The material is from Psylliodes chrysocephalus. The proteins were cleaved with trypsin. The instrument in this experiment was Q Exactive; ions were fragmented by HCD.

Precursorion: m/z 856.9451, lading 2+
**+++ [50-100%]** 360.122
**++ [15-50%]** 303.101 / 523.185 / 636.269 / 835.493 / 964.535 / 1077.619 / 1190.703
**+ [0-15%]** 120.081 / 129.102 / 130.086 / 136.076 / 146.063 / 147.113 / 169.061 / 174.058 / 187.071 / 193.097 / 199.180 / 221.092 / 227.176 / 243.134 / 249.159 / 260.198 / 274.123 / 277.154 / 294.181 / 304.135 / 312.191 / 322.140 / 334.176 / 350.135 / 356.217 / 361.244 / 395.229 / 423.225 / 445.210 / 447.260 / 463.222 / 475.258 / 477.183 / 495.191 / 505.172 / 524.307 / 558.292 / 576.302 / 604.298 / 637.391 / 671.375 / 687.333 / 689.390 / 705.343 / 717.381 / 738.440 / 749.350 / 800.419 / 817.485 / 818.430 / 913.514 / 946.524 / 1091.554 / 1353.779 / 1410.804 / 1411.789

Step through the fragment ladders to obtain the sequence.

For the precursor at m/z 856.9451 in charge state 2+, the neutral mass is 1711.876 Da.

Reading from the C-terminal end, the y series starts at water plus a proton (19.018):
y1 147.113: +128.095 = K
y2 260.198: +113.085 = L/I
y3 361.244: +101.046 = T
y4 524.307: +163.063 = Y
y5 637.391: +113.084 = L/I
y6 738.440: +101.049 = T
y7 835.493: +97.053 = P
y8 964.535: +129.042 = E
y9 1077.619: +113.084 = L/I
y10 1190.703: +113.084 = L/I
Beyond the last y ion, up to the whole peptide (MH+): 522.18 = a stretch that the mass alone does not identify

The b series is read from the N-terminus and starts from a proton (1.007):
b1 174.058: +173.051 = M with the terminal +42.01
b2 303.101: +129.043 = E
b3 360.122: +57.021 = G
b4 523.185: +163.063 = Y
b5 636.269: +113.084 = L/I
b6 749.350: +113.081 = L/I

For the matched peptide, [+42.0106]-MEGYLLEPTLYTIK, the calculated mass is 1711.874 Da. Note that the steps do not separate L from I.

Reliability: 0.99
Assigned peaks: y1 (147.113) | y2 (260.198) | y3 (361.244) | y4 (524.307) | y5 (637.391) | y6 (738.440) | y7 (835.493) | y8 (964.535) | y9 (1077.619) | y10 (1190.703) | b1 (174.058) | b2 (303.101) | b3 (360.122) | b4 (523.185) | b5 (636.269) | b6 (749.350) | y1-H2O (129.102) | y1-NH3 (130.086) | y7-H2O (817.485) | y8-H2O (946.524) | b4-H2O (505.172) | a1 (146.063) | a4 (495.191) | EG-H2O internal (169.061) | EG internal (187.071) | GY-CO internal (193.097) | LL-CO internal (199.180) | GY internal (221.092) | LL internal (227.176) | LE internal (243.134) | YL-CO internal (249.159) | YL internal (277.154) | PTL-H2O internal (294.181) | PTL internal (312.191) | GYL internal (334.176) | EGY internal (350.135) | LLE internal (356.217) | GYLL internal (447.260) | EGYL internal (463.222) | PTLY internal (475.258) | PTLYT internal (576.302) | PTLYTI internal (689.390) | imm Y (136.076)